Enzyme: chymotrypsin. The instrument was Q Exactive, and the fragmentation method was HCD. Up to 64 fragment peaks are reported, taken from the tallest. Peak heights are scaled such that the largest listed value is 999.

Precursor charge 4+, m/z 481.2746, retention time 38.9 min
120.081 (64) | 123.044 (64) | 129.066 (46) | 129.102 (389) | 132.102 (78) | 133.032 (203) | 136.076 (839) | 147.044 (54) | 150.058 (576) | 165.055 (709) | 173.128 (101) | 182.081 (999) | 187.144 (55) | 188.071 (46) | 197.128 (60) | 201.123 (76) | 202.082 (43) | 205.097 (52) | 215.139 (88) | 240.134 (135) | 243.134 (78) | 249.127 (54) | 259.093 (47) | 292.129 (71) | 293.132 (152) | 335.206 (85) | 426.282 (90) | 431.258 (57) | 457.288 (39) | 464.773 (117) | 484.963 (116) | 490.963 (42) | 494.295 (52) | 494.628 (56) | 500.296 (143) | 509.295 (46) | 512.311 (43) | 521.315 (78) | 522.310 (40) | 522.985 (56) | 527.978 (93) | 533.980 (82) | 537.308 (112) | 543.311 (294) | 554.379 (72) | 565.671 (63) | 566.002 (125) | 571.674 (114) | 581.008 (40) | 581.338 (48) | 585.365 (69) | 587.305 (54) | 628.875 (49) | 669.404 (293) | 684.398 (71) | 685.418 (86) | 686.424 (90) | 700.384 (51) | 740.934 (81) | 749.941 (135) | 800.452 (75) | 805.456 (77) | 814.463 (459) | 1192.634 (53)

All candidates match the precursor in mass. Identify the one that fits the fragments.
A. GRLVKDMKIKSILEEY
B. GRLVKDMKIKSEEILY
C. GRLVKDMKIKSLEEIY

C
A count of matched b and y ions gives 13 for A, 13 for B and 17 for C.

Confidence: 99%
What each peak is:
mz,ion
182.081,y_1
136.076,imm Y
814.463,b_14++
543.311,b_14+++
669.404,b_6
500.296,b_13+++
749.941,b_13++
464.773,b_8++
173.128,int(SL-CO)
426.282,b_4
215.139,int(LE-CO)
685.418,b_12++
335.206,b_6++
740.934,b_13-H2O++
521.315,b_9++
243.134,int(LE)
805.456,b_14-H2O++
201.123,int(SL)
800.452,b_7
554.379,b_5
585.365,b_10++
628.875,b_11++
581.338,b_15+++ isotope
259.093,int(EE)
512.311,b_9-H2O++
581.008,b_15+++
457.288,b_12+++